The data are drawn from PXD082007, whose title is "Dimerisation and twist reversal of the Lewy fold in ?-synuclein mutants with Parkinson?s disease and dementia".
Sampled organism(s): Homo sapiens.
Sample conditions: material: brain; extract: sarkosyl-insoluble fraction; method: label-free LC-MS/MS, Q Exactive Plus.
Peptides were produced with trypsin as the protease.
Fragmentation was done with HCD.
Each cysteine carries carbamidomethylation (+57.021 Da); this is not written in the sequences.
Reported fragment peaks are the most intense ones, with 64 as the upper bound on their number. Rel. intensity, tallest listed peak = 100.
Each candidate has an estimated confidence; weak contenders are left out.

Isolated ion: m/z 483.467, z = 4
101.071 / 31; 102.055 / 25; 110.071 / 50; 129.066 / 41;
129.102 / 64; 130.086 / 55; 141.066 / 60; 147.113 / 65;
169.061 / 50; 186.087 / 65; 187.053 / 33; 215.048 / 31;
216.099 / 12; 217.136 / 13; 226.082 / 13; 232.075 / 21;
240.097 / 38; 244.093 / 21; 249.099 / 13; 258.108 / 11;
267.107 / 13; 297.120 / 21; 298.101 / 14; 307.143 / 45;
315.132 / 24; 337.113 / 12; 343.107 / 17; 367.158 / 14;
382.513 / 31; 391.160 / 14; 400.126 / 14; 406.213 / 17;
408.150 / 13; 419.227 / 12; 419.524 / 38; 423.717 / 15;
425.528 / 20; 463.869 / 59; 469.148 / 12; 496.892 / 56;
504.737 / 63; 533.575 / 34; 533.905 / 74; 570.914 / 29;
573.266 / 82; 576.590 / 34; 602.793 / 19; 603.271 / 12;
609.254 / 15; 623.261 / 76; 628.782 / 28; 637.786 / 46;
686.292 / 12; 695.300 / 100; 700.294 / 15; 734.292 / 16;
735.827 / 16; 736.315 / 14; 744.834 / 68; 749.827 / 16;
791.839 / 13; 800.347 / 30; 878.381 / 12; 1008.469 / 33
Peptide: ANEQVDEHGCSWRSGAK
Probability correct: 99%
Competing matches: none
Monoisotopic mass: 1929.8388 Da
Intensity explained: 63%
Bond coverage: 8 of 16
Organism: Homo sapiens
Measured neutral mass: 1929.839 Da
Annotated peaks: 695.300 -> y12^2+; 573.266 -> y10^2+; 744.834 -> y13^2+; 147.113 -> y1; 186.087 -> b2; 129.102 -> y1-18; 504.737 -> y9^2+; 463.869 -> y12^3+; 496.892 -> y13^3+; 130.086 -> y1-17; 169.061 -> b2-17; 110.071 -> H immonium; 637.786 -> y11^2+; 129.066 -> internal-GA; 240.097 -> internal-EQ-18; 1008.469 -> y9; 101.071 -> Q immonium; 382.513 -> y10^3+; 800.347 -> y14-17^2+; 628.782 -> y11-18^2+; 102.055 -> E immonium; 315.132 -> b3; 297.120 -> b3-18; 244.093 -> internal-NE; 425.528 -> y11^3+; 735.827 -> y13-18^2+; 298.101 -> b3-17; 736.315 -> y13-17^2+; 267.107 -> internal-EH; 249.099 -> internal-EH-18; 226.082 -> internal-NE-18; 686.292 -> y12-18^2+; 216.099 -> internal-SGA; 258.108 -> internal-EQ